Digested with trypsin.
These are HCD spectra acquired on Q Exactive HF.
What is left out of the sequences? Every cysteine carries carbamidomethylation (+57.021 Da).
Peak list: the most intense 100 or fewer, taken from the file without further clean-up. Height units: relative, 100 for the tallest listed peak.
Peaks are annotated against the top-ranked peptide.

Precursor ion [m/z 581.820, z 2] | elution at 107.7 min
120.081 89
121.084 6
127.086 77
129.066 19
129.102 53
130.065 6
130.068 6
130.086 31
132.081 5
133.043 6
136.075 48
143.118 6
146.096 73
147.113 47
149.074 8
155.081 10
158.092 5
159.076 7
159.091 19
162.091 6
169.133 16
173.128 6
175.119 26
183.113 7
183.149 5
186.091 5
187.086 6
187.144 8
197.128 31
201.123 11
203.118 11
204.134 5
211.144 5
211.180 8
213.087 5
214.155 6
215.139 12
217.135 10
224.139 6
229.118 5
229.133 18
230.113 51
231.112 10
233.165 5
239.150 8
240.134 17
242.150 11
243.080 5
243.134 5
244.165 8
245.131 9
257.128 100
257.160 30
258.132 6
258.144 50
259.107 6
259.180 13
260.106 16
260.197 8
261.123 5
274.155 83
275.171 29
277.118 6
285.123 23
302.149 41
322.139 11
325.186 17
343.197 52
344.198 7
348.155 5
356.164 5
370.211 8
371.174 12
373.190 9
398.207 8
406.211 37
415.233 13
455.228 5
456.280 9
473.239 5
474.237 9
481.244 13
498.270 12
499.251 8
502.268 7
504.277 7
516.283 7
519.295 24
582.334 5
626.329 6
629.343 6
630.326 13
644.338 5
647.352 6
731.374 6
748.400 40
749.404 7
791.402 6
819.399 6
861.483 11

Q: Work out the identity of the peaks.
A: y1 +K at 147.113; y2 +Q at 275.171; y3 +M at 406.211; y4 +L at 519.295; y5 +Q at 647.352; y6 +T at 748.400; y7 +L at 861.483; b1 +[Delta:H(2)C(2)]-Q at 155.081; b2 +F at 302.149; b3 +L at 415.233; b4 +T at 516.283; b5 +Q at 644.338; y1-H2O at 129.102; y1-NH3 at 130.086; y2-H2O at 257.160; y2-NH3 at 258.144; y4-NH3 at 502.268; y5-NH3 at 630.326; y6-NH3 at 731.374; b2-NH3 at 285.123; b3-NH3 at 398.207; b4-H2O at 498.270; b4-NH3 at 499.251; b5-H2O at 626.329; a1 at 127.086; a2 at 274.155; LT-CO internal at 187.144; LT-H2O internal at 197.128; QL-CO internal at 214.155; LT internal at 215.139; LM-CO internal at 217.135; TQ internal at 230.113; QL internal at 242.150; LM internal at 245.131; MQ internal at 260.106; LTQ-H2O internal at 325.186; LTQ internal at 343.197; QLM internal at 373.190; LTQL internal at 456.280; TQLM internal at 474.237; Imm-F at 120.081; Imm-F iso1 at 121.084; LTQ internal iso1 at 344.198; y6 iso1 at 749.404

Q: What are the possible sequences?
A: [Delta:H(2)C(2)]-QFLTQLMQK
Assignment confidence: 90%

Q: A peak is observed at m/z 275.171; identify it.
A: The peak at m/z 275.171 is y2: the last 2 residues (QK), charge 1+.

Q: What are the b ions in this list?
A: b1, b2, b3, b4 and b5.

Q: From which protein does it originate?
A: Splicing factor 3A subunit 1 (SF3A1, Q15459), residues 180 to 188.

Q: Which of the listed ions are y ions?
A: y1, y2, y3, y4, y5, y6 and y7.